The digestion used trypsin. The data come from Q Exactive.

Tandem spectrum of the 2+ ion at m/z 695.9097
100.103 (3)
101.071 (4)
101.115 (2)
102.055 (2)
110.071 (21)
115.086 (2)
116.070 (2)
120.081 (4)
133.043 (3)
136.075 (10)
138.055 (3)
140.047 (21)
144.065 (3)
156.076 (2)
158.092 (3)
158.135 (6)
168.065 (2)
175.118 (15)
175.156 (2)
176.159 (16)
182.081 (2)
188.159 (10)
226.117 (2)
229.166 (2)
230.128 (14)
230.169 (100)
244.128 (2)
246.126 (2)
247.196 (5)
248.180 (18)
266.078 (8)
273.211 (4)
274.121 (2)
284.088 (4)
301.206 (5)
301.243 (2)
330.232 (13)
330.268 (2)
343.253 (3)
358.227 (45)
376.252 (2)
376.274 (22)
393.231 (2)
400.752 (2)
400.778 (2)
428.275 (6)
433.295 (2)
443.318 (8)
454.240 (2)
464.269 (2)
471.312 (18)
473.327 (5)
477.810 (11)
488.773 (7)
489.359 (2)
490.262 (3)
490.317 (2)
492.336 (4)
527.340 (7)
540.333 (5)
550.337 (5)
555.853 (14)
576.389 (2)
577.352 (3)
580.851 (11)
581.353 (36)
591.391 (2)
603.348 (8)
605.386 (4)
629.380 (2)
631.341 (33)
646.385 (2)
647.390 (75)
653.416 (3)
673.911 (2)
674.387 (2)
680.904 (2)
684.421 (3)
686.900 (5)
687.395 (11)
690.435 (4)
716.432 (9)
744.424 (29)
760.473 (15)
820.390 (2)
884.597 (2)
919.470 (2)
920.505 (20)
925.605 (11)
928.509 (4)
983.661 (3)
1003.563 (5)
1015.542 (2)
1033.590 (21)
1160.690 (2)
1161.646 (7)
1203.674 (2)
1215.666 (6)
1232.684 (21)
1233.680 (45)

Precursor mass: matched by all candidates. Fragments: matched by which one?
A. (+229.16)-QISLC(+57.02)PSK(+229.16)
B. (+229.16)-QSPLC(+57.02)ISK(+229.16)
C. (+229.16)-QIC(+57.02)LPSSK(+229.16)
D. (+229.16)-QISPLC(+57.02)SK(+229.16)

Option C. Per candidate, the matched b and y ions number 7 for A, 6 for B, 12 for C and 7 for D.

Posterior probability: 0.99
Fragment ions: y1 = 376.274 | y3 = 550.337 | y4 = 647.390 | y5 = 760.473 | y6 = 920.505 | y7 = 1033.590 | b1 = 358.227 | b2 = 471.312 | b3 = 631.341 | b4 = 744.424 | b6 = 928.509 | b7 = 1015.542 | y4-H2O = 629.380 | a1 = 330.232 | a2 = 443.318 | a3 = 603.348 | a4 = 716.432 | precursor-H2O^2 = 686.900 | precursor-NH3^2 = 687.395 | immonium Q = 101.071 | immonium C(cam) = 133.043 | cleaved tag = 230.169